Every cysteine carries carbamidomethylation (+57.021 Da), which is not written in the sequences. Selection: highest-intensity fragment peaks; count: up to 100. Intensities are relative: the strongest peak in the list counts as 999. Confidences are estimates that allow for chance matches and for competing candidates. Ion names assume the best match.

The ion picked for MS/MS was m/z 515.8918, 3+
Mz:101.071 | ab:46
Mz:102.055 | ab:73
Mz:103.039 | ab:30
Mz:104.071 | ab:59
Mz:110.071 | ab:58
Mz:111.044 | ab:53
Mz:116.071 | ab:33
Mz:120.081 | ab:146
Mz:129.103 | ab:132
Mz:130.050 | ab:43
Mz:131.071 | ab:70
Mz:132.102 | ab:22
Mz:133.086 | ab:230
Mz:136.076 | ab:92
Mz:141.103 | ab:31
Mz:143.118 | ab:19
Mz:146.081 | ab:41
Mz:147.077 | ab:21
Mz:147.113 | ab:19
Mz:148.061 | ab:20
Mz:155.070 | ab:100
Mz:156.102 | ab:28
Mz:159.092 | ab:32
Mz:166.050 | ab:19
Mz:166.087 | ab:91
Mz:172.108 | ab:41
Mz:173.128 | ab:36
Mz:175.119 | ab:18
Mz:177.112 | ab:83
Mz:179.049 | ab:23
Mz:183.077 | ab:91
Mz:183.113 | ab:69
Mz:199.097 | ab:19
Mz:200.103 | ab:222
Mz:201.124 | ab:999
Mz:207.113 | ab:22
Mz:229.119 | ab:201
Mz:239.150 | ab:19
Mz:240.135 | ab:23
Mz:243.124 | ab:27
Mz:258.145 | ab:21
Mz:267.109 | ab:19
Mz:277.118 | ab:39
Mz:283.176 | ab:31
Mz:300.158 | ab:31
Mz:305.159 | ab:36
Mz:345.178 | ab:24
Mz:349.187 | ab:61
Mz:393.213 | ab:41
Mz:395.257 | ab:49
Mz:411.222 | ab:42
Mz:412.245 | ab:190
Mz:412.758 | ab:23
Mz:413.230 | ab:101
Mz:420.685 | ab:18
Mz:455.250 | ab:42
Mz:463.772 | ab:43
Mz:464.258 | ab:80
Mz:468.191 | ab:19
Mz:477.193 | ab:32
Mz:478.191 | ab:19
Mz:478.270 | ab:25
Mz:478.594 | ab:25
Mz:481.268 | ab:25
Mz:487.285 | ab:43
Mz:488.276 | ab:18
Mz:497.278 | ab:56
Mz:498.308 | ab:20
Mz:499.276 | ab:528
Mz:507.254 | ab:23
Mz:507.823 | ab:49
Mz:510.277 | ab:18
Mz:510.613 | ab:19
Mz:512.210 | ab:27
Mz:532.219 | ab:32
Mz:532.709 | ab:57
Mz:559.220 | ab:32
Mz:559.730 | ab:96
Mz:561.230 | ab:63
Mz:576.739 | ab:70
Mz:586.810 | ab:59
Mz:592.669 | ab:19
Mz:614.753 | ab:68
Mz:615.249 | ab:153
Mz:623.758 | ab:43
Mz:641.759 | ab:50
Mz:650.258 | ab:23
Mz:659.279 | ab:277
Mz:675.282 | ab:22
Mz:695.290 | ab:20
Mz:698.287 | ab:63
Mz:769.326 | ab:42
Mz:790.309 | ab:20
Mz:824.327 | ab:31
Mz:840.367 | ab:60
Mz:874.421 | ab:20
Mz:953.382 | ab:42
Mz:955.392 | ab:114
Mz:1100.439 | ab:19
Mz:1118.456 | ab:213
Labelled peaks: y1 +F (166.087), y4 +HEE (561.230), y5 +H (698.287), y6 +A (769.326), y7 +A (840.367), y7++ (420.685), y8 +D (955.392), y9 +Y (1118.456), y9++ (559.730), y10++ +Q (623.758), y11++ +A (659.279), b2 +DL (229.119), b3 +A (300.158), y2-H2O (277.118), y9-H2O (1100.439), y10-H2O++ (614.753), y10-NH3++ (615.249), a2 (201.124), int(AQ-CO) (172.108), int(AQ) (200.103), int(HE) (267.109), int(AQYD) (478.191), imm. Q (101.071), imm. E (102.055), imm. H (110.071), imm. F (120.081), imm. Y (136.076)
Proposed sequence: DLAQYDAAHHEEF, probability 0.99
Elemental formula: C68H92N18O24 | Theoretical neutral mass: 1544.6532 Da | Precursor mass error: +0.2 ppm | Bonds covered: 9 of 12 | Taxon: Homo sapiens | Order taken from the database: D1-L2, H10-E12

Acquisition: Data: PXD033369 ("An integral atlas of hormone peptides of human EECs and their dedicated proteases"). Source organism: Homo sapiens. Experimental condition: genotype: wild type. No protease was added before measurement. Spectra from Orbitrap Exploris 480.